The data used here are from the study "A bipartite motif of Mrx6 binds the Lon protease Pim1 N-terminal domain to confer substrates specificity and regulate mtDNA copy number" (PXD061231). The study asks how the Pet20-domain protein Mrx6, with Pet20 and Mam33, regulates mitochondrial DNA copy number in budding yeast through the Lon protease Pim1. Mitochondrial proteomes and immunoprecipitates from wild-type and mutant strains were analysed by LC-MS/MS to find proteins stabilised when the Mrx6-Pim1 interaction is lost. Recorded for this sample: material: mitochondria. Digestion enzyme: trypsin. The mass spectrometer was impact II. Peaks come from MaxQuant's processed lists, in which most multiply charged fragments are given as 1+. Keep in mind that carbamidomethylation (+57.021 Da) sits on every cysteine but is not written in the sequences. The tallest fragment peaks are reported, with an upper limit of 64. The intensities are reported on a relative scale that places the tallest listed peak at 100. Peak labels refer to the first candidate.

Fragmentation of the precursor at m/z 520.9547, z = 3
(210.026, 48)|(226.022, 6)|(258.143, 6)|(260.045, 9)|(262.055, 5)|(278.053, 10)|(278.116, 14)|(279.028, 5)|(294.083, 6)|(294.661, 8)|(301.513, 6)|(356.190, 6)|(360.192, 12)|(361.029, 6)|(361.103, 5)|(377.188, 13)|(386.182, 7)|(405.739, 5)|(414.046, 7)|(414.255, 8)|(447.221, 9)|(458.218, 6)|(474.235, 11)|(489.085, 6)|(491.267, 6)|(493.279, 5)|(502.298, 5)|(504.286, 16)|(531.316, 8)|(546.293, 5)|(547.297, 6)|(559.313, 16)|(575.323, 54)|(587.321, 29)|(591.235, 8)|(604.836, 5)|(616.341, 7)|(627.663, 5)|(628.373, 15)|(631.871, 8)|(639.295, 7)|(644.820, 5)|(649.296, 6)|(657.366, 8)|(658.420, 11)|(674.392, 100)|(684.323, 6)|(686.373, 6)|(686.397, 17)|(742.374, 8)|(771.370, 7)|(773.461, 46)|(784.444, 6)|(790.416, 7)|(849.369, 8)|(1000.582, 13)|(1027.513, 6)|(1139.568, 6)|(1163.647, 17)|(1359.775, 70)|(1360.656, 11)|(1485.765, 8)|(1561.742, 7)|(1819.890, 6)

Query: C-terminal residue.
That is lysine (K).

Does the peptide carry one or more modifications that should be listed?
No, nothing to report.

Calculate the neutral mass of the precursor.
In daltons, 1559.842, from (m/z − 1.00728) × 3.

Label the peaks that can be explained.
y4 = 504.286 | y5 = 575.323 | y6 = 674.392 | y7 = 773.461 | y9 = 1000.582 | y10 = 1163.647 | y12 = 1359.775 | y6-NH3 = 657.366 | b7-NH3 = 771.370 | PVY internal = 360.192 | SPVY internal = 447.221 | PVYN internal = 474.235

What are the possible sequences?
* NSPVYNIVVANSRK, probability 0.99

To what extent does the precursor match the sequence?
m/z calculated: 520.9546. Resulting error: +0.2 ppm.